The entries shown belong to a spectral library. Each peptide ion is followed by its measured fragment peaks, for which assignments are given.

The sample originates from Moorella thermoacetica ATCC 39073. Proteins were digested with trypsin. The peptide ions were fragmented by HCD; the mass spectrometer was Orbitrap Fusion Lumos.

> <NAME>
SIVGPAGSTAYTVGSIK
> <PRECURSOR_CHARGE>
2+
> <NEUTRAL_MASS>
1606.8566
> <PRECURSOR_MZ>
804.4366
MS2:
[1407.767,14%] y15
[1309.699,14%]
[1308.676,84%] y14
[1290.672,9%] y14-H2O
[1251.658,54%] y13
[1195.602,10%]
[1154.609,58%] y12
[1153.590,10%]
[1136.600,9%] y12-H2O
[1135.536,9%]
[1083.573,91%] y11
[1071.552,11%]
[1065.569,10%] y11-H2O
[1026.550,45%] y10
[1007.501,15%]
[950.483,9%]
[944.450,9%]
[943.495,12%]
[939.511,44%] y9
[894.400,12%]
[887.419,11%]
[838.466,32%] y8
[830.407,19%]
[802.413,8%]
[786.337,8%]
[767.437,36%] y7
[764.363,6%]
[759.379,7%]
[754.384,7%]
[681.334,6%]
[654.845,21%] y14++
[651.157,6%]
[649.323,6%]
[645.837,12%] y14-H2O++
[636.838,7%]
[626.334,60%] y13++
[617.332,6%] y13-H2O++
[604.366,38%] y6
[550.686,7%]
[546.193,6%]
[524.243,8%]
[503.323,15%] y5
[478.819,5%]
[404.253,36%] y4
[374.176,14%]
[370.169,6%]
[357.216,7%] b4
[354.213,8%]
[351.890,5%]
[339.207,7%] b4-H2O
[335.694,5%]
[330.180,9%]
[327.136,14%]
[326.168,6%]
[325.189,9%] int VGPA
[313.151,16%] int PAGS
[300.193,8%] b3
[299.139,11%]
[297.193,8%]
[295.140,6%]
[288.203,6%]
[287.394,5%]
[285.156,8%]
[283.139,10%] int GPAG
[283.108,5%]
[260.198,6%] y2
[254.151,10%] int VGP
[245.131,9%]
[242.150,7%]
[238.119,5%]
[230.114,20%]
[226.119,27%] int GPA
[217.138,17%]
[216.100,7%] int AGS
[215.140,8%]
[202.545,6%]
[201.124,78%] b2
[199.107,6%]
[197.129,10%]
[185.166,6%]
[178.245,72%]
[175.120,17%]
[173.129,100%] a2
[171.114,9%]
[169.134,16%]
[169.098,16%] int PA
[159.091,6%]
[159.077,4%]
[155.082,18%] int GP
[147.113,19%] y1
[143.119,8%]
[141.103,13%] int PA-CO
[136.076,13%] immonium Y
[134.787,4%]
[130.087,6%] y1-NH3
[129.102,10%] y1-H2O
[127.087,15%] int GP-CO
[120.393,4%]
[110.072,10%]
END
Assignment confidence: high

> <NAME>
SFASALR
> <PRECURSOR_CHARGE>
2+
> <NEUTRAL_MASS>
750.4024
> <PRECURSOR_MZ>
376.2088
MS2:
[664.378,3%] y6
[621.372,2%]
[564.352,3%]
[546.287,1%]
[517.310,86%] y5
[508.291,1%]
[500.284,3%] y5-NH3
[499.299,7%] y5-H2O
[446.273,28%] y4
[429.247,2%] y4-NH3
[401.287,9%]
[387.271,1%]
[359.241,4%] y3
[343.198,2%] int ASAL
[342.214,3%] y3-NH3
[331.682,3%]
[322.189,2%]
[315.204,2%]
[309.668,1%]
[306.145,1%] b3
[304.130,1%]
[288.203,19%] y2
[271.177,10%] y2-NH3
[249.160,3%]
[243.109,1%]
[237.124,1%]
[235.144,1%]
[235.108,11%] b2
[230.114,2%] int ASA
[219.113,1%] int FA
[212.103,7%] int ASA-H2O
[207.113,100%] a2
[193.097,1%]
[191.118,3%] int FA-CO
[185.165,2%]
[185.128,2%] int AL
[178.241,1%]
[177.102,2%]
[175.119,28%] y1
[169.061,2%]
[162.092,8%]
[159.077,2%] int AS
[158.093,5%] y1-NH3
[157.134,3%] int AL-CO
[156.113,2%]
[156.077,3%]
[147.113,1%]
[144.081,2%]
[141.066,1%] int AS-H2O
[136.076,16%]
[129.103,2%]
[120.081,17%] immonium F
END
Assignment confidence: high

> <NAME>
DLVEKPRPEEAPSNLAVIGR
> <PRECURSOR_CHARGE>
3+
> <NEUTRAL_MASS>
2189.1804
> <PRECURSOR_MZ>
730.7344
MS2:
[1353.712,8%]
[1352.727,9%] y13
[1324.622,12%]
[1264.659,6%] b11
[1237.648,4%] y12-H2O
[1233.589,19%]
[1216.563,4%]
[1211.533,54%]
[1132.539,9%]
[1103.520,9%]
[1102.516,6%]
[1064.465,14%]
[1033.469,29%]
[1032.435,4%]
[997.586,7%] y10
[982.044,54%] y18++ isotope
[981.546,37%] y18++
[949.438,21%]
[937.480,6%]
[932.509,100%] y17++ isotope
[932.009,72%] y17++
[926.542,24%] y9
[923.503,18%] y17-H2O++ isotope
[923.002,9%] y17-H2O++
[918.449,7%]
[901.411,8%]
[867.989,44%] y16++ isotope
[867.488,32%] y16++
[858.977,4%] y16-NH3++
[829.495,13%] y8
[803.941,75%] y15++ isotope
[803.441,61%] y15++
[794.922,7%] y15-NH3++
[790.384,16%]
[786.378,11%]
[782.397,6%]
[754.911,6%] y14++
[742.458,9%] y7
[725.068,6%]
[722.330,4%]
[715.335,9%]
[692.725,7%]
[680.337,5%] int PRPEEA
[628.414,9%] y6
[605.305,9%]
[597.310,4%] b10++
[587.282,5%]
[550.251,6%]
[534.268,8%]
[515.330,24%] y5
[513.245,5%]
[477.245,4%]
[475.219,15%]
[470.296,8%] int LVEK
[465.238,9%]
[463.775,8%] y9++
[447.226,12%]
[444.293,9%] y4
[442.305,4%]
[439.220,11%] b4-H2O
[421.208,5%]
[380.208,10%]
[380.146,43%]
[375.198,12%]
[371.231,5%]
[362.135,36%]
[359.067,5%]
[357.213,6%] int VEK
[357.070,6%]
[352.188,7%]
[345.225,6%] y3
[331.072,5%]
[329.075,6%]
[328.229,8%]
[328.185,13%] b3
[310.212,10%]
[293.113,34%]
[291.167,10%]
[265.118,11%]
[258.144,9%]
[254.161,4%]
[251.150,29%]
[240.134,14%]
[239.103,25%]
[232.140,4%] y2
[229.118,52%] b2
[227.175,16%]
[223.156,29%]
[215.139,4%]
[204.134,4%]
[201.123,84%] a2
[199.181,22%]
[187.108,12%]
[182.081,5%]
[178.246,12%]
[175.119,16%] y1
[173.129,22%]
[136.076,25%]
[129.103,15%]
[110.072,16%]
END
Assignment confidence: high